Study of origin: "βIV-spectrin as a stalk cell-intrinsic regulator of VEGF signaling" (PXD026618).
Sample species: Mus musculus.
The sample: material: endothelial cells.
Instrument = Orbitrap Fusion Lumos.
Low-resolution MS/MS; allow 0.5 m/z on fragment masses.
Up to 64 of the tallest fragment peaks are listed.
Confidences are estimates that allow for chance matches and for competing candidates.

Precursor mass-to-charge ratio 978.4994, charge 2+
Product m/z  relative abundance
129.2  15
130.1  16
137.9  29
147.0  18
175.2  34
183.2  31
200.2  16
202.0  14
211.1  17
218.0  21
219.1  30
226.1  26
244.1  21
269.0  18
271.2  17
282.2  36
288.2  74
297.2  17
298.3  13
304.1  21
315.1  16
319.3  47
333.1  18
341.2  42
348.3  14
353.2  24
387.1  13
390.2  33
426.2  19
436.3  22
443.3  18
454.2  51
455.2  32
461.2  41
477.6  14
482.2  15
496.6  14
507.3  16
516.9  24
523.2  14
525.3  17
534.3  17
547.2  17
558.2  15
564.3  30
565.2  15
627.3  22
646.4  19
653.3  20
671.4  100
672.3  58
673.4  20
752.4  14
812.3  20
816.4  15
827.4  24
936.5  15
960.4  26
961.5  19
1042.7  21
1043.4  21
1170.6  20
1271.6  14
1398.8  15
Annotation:
* 147.0 = y1
* 218.0 = y2
* 319.3 = y3
* 390.2 = y4
* 461.2 = y5
* 671.4 = y7
* 827.4 = y9
* 1042.7 = y11
* 1170.6 = y12
* 1398.8 = y14
* 219.1 = b2
* 333.1 = b3
* 558.2 = b5
* 129.2 = y1-H2O
* 130.1 = y1-NH3
* 200.2 = y2-H2O
* 443.3 = y5-H2O
* 653.3 = y7-H2O
* 752.4 = y8-H2O
* 315.1 = b3-H2O
* 672.3 = y7 isotope
Sequence: AM[Oxidation]NPQDLQNTGVPIAATAK (confidence 0.99)
Mods: oxidation on M2
Formula: C82H138N24O29S
Monoisotopic mass: 1954.9782 Da
Precursor error: +3.1 ppm
Share of listed intensity explained: 37%
Backbone bonds with an ion: 12 of 18
Protein: Rab3 GTPase-activating protein non-catalytic subunit (Rab3gap2, Q8BMG7)
Residues: 1316-1334
Organism: Mus musculus
Neutral mass: 1954.984 Da
Stretches of unproven order: A1-M2, P4-Q5, D6-L7, N9-T10, G11-V12, P13-I14